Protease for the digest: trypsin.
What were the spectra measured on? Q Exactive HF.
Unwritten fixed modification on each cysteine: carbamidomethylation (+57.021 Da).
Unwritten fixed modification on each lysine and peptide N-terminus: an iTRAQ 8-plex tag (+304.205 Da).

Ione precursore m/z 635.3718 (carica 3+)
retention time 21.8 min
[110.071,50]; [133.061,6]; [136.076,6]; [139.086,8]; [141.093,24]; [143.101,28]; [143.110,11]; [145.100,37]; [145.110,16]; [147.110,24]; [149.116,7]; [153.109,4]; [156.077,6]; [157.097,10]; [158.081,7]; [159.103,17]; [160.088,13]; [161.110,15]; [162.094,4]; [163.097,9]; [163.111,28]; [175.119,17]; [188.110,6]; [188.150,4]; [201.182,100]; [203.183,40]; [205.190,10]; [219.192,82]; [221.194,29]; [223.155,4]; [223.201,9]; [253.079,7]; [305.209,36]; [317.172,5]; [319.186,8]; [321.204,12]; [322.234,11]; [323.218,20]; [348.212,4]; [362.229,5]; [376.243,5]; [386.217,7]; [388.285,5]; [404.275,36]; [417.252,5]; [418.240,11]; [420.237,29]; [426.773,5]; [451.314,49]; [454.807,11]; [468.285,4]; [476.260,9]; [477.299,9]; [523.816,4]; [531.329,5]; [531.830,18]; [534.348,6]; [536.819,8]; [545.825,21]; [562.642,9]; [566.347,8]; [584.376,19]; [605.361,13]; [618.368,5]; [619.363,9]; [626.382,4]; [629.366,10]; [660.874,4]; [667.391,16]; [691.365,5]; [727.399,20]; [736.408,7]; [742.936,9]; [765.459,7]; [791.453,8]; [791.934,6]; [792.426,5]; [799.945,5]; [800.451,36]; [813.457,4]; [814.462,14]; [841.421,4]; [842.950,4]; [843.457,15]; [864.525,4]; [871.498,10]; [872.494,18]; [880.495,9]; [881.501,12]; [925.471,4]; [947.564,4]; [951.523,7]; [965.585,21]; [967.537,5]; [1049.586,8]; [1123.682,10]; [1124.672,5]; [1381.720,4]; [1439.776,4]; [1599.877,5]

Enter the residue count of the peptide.
Number of residues: 8.

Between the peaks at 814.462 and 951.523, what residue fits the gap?
The spacing of 137.061 matches histidine (H), whose residue mass is 137.059.

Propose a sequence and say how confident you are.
{"DKTHFTDK": "99%"}

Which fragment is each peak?
110.071: immonium H | 420.237: b1 | 426.773: b2 2+ | 451.314: y1 | 468.285: b3-H2O 2+ | 476.260: y5 2+ | 477.299: b3 2+ | 536.819: b4-H2O 2+ | 545.825: b4 2+ | 566.347: y2 | 619.363: b5 2+ | 629.366: prec-H2O 3+ | 660.874: b6-H2O 2+ | 667.391: y3 | 727.399: b7 2+ | 742.936: y7 2+ | 814.462: y4 | 951.523: y5

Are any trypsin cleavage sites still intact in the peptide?
1, located after K2.

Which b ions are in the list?
b1, b2, b3, b4, b5 and b7.

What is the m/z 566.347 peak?
Identity of m/z 566.347: y2 - the last 2 residues (DK), charge 1+.